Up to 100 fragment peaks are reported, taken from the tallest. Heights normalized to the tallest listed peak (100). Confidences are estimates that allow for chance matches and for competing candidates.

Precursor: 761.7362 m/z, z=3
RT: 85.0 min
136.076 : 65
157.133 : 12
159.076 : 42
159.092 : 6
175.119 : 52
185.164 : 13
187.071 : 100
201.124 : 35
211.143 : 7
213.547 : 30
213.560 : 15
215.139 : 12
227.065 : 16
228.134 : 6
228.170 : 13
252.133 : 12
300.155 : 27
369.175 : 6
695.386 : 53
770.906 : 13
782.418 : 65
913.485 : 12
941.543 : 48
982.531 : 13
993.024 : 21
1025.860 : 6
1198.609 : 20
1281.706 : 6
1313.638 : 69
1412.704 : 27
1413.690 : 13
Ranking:
1. DALSASVVKVN[Deamidated]SQ[Deamidated]SLSPYLFR (0.99)
Theoretical neutral mass: 2282.1794 Da; Precursor error: +3.2 ppm; Explained intensity: 73%; Bonds covered: 11 of 20; Source protein: Secreted phosphoprotein 24 (SPP2, Q13103); Neutral mass: 2282.187 Da
Marked peaks:
ion	m/z
y1 +R	175.12
y5	695.39
y6 +S	782.42
y8 +SL	982.53
y10 +SQ[Deamidated]	1198.61
y11 +N[Deamidated]	1313.64
y12 +V	1412.70
y13++ +K	770.91
y16++ +SVV	913.49
b2 +DA	187.07
b3 +L	300.16
b4-H2O	369.18
a2	159.08
internal LS	201.12
internal VK	228.17
imm Y	136.08

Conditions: The sample derives from Homo sapiens. The sample: material: dental calculus (archaeological). Proteins were digested with trypsin. Acquired on Q Exactive.